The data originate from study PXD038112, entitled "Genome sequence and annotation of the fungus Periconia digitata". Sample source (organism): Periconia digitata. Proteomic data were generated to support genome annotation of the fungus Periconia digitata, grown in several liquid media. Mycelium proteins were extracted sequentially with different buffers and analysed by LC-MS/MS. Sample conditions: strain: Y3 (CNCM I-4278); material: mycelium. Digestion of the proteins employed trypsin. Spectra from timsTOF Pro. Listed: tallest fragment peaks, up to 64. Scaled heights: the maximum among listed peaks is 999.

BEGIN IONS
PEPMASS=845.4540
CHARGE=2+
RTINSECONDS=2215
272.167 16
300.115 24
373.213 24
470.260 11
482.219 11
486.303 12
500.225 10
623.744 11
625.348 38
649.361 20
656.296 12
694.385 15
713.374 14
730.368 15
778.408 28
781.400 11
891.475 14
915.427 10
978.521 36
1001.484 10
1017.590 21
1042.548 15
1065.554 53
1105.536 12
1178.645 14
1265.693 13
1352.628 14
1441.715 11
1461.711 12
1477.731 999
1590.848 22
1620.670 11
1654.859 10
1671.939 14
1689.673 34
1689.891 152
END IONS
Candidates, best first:
#1 VLPDSISSLEYLTPR (confidence 99%)
Calculated mass: 1688.8985 Da
Mass error: -3.0 ppm
Bond coverage: 11 of 14
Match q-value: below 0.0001
Source protein: Scaffold protein Nfu/NifU N-terminal domain-containing protein (PDIGIT_LOCUS1634, A0A9W4U281)
Protein positions: 116-130
Organism: Periconia digitata
Measured neutral mass: 1688.893 Da
Residues the ladder does not order: P3-D4, S8-L9, P14-R15
Interpreted peaks:
y2: 272.167
y3: 373.213
y4: 486.303
b6: 625.348
y5: 649.361
b7-H2O: 694.385
y13-H2O^2: 730.368
y6: 778.408
b8-H2O: 781.400
y8: 978.521
y9: 1065.554
y10: 1178.645
y11: 1265.693
y13: 1477.731
y14: 1590.848
parent: 1689.891